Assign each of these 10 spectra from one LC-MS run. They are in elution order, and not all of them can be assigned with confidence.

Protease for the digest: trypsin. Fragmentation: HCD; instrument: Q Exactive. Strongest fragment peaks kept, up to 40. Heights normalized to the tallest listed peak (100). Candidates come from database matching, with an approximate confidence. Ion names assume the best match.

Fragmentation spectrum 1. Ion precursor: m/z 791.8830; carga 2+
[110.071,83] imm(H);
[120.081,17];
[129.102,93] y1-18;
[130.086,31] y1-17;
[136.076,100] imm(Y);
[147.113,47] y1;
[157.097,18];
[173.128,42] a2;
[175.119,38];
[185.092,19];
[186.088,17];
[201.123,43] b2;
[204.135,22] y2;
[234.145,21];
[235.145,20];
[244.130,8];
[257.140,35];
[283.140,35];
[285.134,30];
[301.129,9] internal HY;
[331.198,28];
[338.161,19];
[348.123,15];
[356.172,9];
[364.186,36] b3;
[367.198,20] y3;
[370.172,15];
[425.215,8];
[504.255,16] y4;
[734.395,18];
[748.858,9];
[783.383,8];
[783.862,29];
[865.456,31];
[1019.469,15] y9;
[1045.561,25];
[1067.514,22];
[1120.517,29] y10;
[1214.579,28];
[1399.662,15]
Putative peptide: SLYVTSGHYAHYGK
Estimated probability: 90%
Mods: none
Matched intensity: 52%
Order not fixed by the main ion series: S1-L2, S6-A10

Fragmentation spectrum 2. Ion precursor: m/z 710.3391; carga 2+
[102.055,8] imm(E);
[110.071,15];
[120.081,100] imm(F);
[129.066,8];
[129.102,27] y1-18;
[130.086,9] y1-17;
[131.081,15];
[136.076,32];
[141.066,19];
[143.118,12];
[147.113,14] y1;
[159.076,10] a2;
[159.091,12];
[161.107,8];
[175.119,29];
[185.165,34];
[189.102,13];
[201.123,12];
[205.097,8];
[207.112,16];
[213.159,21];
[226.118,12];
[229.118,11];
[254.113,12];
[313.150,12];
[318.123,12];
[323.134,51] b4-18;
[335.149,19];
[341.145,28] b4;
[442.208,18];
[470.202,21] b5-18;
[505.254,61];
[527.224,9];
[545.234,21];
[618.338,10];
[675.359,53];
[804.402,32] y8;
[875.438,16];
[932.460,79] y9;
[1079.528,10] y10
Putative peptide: GEPGFQGM[Oxidation]PGIGEK
Estimated probability: 40%

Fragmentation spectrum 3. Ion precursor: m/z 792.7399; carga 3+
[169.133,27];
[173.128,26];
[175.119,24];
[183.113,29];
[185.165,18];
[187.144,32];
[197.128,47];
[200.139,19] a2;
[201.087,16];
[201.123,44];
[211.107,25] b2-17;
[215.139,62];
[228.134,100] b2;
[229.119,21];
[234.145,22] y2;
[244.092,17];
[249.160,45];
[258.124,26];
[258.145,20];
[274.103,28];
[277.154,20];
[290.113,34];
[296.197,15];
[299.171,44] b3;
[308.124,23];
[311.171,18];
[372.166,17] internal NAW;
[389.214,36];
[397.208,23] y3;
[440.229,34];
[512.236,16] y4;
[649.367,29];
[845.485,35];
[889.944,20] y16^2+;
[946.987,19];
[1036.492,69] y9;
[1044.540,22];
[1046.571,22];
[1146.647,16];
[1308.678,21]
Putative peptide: LNAWITVLDDAKPAENLDYSK
Estimated probability: 90%
Mods: none
Matched intensity: 30%
Order not fixed by the main ion series: L1-N2, W4-I5, T6-K12, P13-L17, S20-K21

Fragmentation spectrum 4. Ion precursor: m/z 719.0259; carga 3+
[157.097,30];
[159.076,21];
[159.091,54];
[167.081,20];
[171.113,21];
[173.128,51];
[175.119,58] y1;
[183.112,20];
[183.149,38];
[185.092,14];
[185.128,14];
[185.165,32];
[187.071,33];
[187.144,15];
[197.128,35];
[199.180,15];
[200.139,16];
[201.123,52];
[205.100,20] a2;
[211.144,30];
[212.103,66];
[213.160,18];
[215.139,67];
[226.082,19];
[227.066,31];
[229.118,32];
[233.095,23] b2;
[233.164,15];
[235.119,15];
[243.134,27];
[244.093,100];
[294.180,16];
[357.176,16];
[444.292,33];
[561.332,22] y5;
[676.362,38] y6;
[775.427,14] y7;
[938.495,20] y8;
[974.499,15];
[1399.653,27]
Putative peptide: TMVTAEGEGVIEYVDATTIR
Estimated probability: 90%
Mods: none
Matched intensity: 16%
Order not fixed by the main ion series: T1-M2, V3-E12, A16-I19

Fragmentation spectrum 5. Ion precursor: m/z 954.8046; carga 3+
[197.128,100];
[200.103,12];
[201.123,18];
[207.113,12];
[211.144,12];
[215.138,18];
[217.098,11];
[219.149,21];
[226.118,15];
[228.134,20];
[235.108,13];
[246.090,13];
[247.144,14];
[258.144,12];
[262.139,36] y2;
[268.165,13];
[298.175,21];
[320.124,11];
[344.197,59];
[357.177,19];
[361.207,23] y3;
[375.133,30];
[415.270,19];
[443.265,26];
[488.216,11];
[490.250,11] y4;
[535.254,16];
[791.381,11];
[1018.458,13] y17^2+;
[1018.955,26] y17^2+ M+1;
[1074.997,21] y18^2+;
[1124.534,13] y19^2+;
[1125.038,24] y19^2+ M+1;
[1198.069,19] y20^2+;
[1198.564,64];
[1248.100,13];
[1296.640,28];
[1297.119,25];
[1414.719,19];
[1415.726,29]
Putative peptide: TGLPVFVLENGIGWREDMTQEEVDK
Estimated probability: 90%
Mods: none
Matched intensity: 21%
Order not fixed by the main ion series: T1-V5, E9-E21, D24-K25

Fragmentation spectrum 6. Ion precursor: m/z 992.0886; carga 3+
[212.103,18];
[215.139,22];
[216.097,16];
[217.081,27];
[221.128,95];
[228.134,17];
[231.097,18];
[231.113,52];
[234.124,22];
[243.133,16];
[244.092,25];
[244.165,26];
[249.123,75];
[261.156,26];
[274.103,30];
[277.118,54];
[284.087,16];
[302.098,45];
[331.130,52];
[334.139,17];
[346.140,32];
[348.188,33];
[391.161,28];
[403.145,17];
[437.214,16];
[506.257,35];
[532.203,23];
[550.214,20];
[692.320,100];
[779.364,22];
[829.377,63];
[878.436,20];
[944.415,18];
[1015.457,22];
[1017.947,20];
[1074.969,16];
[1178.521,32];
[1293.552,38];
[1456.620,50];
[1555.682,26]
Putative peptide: unassigned

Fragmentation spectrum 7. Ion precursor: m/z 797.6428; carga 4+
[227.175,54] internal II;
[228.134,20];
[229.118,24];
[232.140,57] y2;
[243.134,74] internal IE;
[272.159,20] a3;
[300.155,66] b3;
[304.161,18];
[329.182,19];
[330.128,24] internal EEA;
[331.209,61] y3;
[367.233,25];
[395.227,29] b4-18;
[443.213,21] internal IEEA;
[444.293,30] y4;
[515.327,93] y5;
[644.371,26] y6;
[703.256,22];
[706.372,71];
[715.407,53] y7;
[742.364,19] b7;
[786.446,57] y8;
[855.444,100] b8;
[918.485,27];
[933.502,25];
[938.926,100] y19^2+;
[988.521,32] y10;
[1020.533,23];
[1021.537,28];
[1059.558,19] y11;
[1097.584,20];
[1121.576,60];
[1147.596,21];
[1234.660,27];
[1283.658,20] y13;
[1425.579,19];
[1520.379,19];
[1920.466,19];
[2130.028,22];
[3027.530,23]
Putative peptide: EGIIEEALIETIGC[Carbamidomethyl]SGMTHSAAMAAEALVGR
Estimated probability: 99%
Mods: carbamidomethylation on C14
Matched intensity: 64%
Order not fixed by the main ion series: E1-I3, I4-A7, I9-I12, G13-T18, H19-S20, A22-M23, G30-R31

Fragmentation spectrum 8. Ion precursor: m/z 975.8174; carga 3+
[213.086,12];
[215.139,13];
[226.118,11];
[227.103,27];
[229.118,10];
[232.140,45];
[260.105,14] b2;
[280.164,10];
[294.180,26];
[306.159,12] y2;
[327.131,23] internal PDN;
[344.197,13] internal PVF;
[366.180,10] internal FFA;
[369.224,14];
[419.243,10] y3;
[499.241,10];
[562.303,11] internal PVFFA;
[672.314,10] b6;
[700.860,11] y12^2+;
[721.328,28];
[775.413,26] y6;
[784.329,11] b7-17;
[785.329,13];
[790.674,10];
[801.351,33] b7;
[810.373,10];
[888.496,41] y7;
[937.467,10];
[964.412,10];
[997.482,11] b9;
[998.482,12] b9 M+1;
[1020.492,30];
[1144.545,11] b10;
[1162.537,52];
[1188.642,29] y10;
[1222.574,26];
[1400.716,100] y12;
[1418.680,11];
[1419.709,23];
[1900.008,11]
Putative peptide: VC[Carbamidomethyl]NANIEPVFFAYPDNSVLNEILMR
Estimated probability: 90%
Mods: carbamidomethylation on C2
Matched intensity: 49%
Order not fixed by the main ion series: V1-C2, N3-I6, P8-V9, F11-Y13, P14-D15, N16-V18, N20-I22, M24-R25

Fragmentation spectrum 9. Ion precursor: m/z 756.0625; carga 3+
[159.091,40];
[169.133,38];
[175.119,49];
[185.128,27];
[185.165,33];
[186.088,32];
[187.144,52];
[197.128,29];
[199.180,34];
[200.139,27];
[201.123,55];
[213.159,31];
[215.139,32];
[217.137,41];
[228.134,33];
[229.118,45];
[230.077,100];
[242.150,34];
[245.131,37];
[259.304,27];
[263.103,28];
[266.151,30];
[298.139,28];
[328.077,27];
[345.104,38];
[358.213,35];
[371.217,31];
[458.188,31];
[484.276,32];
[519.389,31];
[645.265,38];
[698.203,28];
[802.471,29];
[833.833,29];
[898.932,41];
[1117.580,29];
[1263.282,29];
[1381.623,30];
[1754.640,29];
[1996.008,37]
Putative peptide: unknown

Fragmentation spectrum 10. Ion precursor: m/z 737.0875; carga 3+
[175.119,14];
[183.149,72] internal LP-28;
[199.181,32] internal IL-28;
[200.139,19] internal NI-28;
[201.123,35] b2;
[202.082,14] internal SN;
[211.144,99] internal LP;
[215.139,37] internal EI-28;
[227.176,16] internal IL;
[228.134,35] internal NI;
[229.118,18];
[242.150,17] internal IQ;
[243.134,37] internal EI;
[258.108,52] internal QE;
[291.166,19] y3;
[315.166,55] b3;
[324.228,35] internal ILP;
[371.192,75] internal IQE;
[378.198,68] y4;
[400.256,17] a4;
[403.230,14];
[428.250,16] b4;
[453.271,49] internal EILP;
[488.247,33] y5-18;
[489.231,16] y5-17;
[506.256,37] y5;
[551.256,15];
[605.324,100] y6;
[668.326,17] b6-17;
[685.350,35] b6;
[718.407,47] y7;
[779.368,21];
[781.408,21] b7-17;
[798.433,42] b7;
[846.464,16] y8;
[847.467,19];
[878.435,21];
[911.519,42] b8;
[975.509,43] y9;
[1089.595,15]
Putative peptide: ISNIQEILPLLEQIVQSGSK
Estimated probability: 99%
Mods: none
Matched intensity: 90%
Order not fixed by the main ion series: I1-S2, Q5-E6, P9-L11, G18-K20